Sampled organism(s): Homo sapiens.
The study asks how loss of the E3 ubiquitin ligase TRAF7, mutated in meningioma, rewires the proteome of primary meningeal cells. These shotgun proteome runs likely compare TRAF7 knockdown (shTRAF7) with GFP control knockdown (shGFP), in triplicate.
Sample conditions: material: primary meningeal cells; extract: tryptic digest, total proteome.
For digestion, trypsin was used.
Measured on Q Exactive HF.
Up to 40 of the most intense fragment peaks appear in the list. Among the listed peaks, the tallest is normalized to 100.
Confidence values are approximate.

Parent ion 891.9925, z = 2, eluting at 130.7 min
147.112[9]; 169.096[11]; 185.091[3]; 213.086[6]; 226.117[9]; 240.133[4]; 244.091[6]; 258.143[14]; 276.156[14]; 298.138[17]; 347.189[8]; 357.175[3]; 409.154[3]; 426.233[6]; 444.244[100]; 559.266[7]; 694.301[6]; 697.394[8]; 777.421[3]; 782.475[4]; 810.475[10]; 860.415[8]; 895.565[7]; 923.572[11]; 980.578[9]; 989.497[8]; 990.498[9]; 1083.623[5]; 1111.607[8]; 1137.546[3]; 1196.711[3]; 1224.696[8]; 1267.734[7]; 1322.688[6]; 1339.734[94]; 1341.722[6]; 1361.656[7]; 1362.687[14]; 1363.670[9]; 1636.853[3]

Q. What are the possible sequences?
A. NRELAILLGMLDPAEK [98%]

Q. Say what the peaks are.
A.
y1 +K 147.11
y2 +E 276.16
y3 +A 347.19
y4 +P 444.24
y5 +D 559.27
y8 +GML 860.42
b6 697.39
b7 +L 810.48
b8 +L 923.57
b9 +G 980.58
b10 +M 1111.61
b11 +L 1224.70
b12 +D 1339.73
b15 +PAE 1636.85
y2-H2O 258.14
y4-H2O 426.23
b12-NH3 1322.69
a8 895.57
a10 1083.62
a11 1196.71
internal PA 169.10
internal DP-CO 185.09
internal DP 213.09
internal PAE 298.14